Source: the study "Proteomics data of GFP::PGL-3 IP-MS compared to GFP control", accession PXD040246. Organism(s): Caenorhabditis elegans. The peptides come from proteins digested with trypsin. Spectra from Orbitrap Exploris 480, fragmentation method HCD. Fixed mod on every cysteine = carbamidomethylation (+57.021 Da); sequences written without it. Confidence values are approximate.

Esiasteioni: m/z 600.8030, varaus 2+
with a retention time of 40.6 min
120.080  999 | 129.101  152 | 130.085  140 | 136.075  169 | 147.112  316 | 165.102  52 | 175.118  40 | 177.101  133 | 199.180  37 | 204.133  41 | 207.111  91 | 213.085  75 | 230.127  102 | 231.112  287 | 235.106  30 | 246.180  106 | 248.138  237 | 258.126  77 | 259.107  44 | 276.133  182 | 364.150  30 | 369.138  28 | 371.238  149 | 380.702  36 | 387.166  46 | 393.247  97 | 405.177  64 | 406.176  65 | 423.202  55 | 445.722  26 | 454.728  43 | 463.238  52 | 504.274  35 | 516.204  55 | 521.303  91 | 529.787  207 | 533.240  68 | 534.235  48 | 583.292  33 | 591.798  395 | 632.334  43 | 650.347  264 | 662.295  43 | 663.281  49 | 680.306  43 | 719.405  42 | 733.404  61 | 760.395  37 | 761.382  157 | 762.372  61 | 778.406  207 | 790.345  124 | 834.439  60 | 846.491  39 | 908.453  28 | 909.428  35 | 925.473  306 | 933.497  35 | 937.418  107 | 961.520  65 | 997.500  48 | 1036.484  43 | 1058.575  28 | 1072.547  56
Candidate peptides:
#1 QFFQEQFVK, probability 99%
Modifications: none
Formula: C58H81N13O15
Calculated mass: 1199.5975 Da
Error: -5.0 ppm
Share of listed intensity explained: 69%
Source protein: Protein edg-1 (edg-1, Q17436)
Residues: 103-111
Taxon: Caenorhabditis elegans
Stretches of unproven order: none
Fragment annotation:
120.080  999 <Imm-F> | 129.101  152 <y1-H2O> | 130.085  140 <y1-NH3> | 136.075  169 <?> | 147.112  316 <y1> | 165.102  52 <?> | 175.118  40 <?> | 177.101  133 <?> | 199.180  37 <?> | 204.133  41 <?> | 207.111  91 <?> | 213.085  75 <?> | 230.127  102 <?> | 231.112  287 <?> | 235.106  30 <?> | 246.180  106 <y2> | 248.138  237 <a2> | 258.126  77 <b2-H2O> | 259.107  44 <b2-NH3> | 276.133  182 <b2> | 364.150  30 <?> | 369.138  28 <?> | 371.238  149 <?> | 380.702  36 <y6-H2O²⁺> | 387.166  46 <internal FQE-H2O> | 393.247  97 <y3> | 405.177  64 <internal FQE> | 406.176  65 <b3-NH3> | 423.202  55 <b3> | 445.722  26 <?> | 454.728  43 <y7-NH3²⁺> | 463.238  52 <y7²⁺> | 504.274  35 <y4-NH3> | 516.204  55 <?> | 521.303  91 <y4> | 529.787  207 <?> | 533.240  68 <?> | 534.235  48 <b4-NH3> | 583.292  33 <?> | 591.798  395 <parent-H2O²⁺> | 632.334  43 <y5-H2O> | 650.347  264 <y5> | 662.295  43 <b5-H2O> | 663.281  49 <?> | 680.306  43 <b5> | 719.405  42 <?> | 733.404  61 <?> | 760.395  37 <y6-H2O> | 761.382  157 <y6-NH3> | 762.372  61 <?> | 778.406  207 <y6> | 790.345  124 <b6-H2O> | 834.439  60 <?> | 846.491  39 <?> | 908.453  28 <y7-NH3> | 909.428  35 <?> | 925.473  306 <y7> | 933.497  35 <?> | 937.418  107 <b7-H2O> | 961.520  65 <?> | 997.500  48 <?> | 1036.484  43 <b8-H2O> | 1058.575  28 <?> | 1072.547  56 <y8>